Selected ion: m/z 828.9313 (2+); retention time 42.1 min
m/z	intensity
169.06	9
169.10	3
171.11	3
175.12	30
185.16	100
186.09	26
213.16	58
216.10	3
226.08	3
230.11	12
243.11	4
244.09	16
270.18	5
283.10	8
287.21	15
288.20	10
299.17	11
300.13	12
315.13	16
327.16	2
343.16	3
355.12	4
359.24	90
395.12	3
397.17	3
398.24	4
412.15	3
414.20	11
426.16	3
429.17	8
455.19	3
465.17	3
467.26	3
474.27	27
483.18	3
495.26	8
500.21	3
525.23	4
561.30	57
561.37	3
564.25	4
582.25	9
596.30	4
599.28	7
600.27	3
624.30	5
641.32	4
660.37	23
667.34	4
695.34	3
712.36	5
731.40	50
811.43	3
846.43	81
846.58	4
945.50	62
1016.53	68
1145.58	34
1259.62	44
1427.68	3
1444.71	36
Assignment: VIGQNEAVDAVSN[Deamidated]AIR
Estimated probability: 0.99
Modifications: deamidation on N13
Molecular formula: C69H117N21O26
Intensity explained: 88%
Backbone bonds with an ion: 14 of 15
Source protein: Chaperone protein ClpB (clpB, P63285)
Location: 570-585
Measured neutral mass: 1655.848 Da
Peak annotations: 185.16 is a2; 359.24 is y3; 846.43 is y8; 1016.53 is y10; 945.50 is y9; 213.16 is b2; 561.30 is y5; 731.40 is y7; 1259.62 is y12; 1444.71 is y14; 1145.58 is y11; 175.12 is y1; 474.27 is y4; 186.09 is GQ internal; 660.37 is y6; 315.13 is NEA internal; 244.09 is NE internal; 300.13 is GQN internal; 299.17 is IGQ internal; 414.20 is NEAV internal; 288.20 is y2; 495.26 is b5-NH3; 429.17 is GQNE internal; 270.18 is b3; 624.30 is b6-NH3; 712.36 is b7; 243.11 is QN internal; 398.24 is b4; 641.32 is b6; 1427.68 is y14-NH3; 695.34 is b7-NH3; 226.08 is NE-H2O internal; 171.11 is IG internal; 216.10 is NE-CO internal; 811.43 is b8

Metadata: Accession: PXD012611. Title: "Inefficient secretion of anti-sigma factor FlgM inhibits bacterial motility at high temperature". Material from Escherichia coli was analysed. Conditions of this sample: run type: fraction series; material: cells; pool: peptides of all growth temperatures (37°C and 42°C); extract: high pH reversed-phase peptide fraction. Protease: trypsin. The instrument in this experiment was Q Exactive.